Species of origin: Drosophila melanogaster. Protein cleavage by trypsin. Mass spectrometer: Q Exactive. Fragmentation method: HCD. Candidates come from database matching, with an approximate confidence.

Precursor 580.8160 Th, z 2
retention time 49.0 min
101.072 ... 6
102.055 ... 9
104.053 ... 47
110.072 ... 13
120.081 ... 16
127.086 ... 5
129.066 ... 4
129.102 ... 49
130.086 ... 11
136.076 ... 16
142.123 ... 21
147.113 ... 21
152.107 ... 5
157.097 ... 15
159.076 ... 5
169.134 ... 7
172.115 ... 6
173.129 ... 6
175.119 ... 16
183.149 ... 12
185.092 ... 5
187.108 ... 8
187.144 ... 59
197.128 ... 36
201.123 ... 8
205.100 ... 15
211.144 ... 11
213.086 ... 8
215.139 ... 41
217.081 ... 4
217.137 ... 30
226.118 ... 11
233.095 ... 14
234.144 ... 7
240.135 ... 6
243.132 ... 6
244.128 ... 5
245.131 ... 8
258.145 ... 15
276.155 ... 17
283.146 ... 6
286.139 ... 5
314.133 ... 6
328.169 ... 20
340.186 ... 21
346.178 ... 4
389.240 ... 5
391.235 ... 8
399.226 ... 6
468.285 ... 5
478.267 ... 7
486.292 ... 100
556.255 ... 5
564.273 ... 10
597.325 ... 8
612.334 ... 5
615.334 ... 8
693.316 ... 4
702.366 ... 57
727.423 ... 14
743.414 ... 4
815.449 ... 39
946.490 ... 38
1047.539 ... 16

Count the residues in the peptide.
The peptide has 10 residues.

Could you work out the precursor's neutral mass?
Mass (neutral) 1159.617 Da, computed as (m/z − 1.00728) × 2.

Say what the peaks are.
147.11 y1; 276.16 y2; 389.24 y3; 486.29 y4; 615.33 y5; 702.37 y6; 815.45 y7; 946.49 y8; 1047.54 y9; 215.14 b2; 346.18 b3; 129.10 y1-H2O; 130.09 y1-NH3; 258.15 y2-H2O; 468.29 y4-H2O; 597.33 y5-H2O; 399.23 y7-H2O++; 197.13 b2-H2O; 328.17 b3-H2O; 187.14 a2; 173.13 int IS-CO; 183.15 int PL-CO; 201.12 int IS; 205.10 int TM-CO; 211.14 int PL; 217.08 int SE; 217.14 int MI-CO; 233.10 int TM; 243.13 int LE; 245.13 int MI; 314.13 int SEP; 340.19 int EPL; 102.06 imm(E); 104.05 imm(M)

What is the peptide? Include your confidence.
ITMISEPLEK
Match confidence: almost certain

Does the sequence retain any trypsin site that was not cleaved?
Missed sites: 0.

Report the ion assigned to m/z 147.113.
Peak at m/z 147.113, assigned y1: the last residue (K), charge 1+.

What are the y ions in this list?
y1, y2, y3, y4, y5, y6, y7, y8 and y9.

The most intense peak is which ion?
Peak m/z 486.292 -> y4: the last 4 residues (PLEK), charge 1+.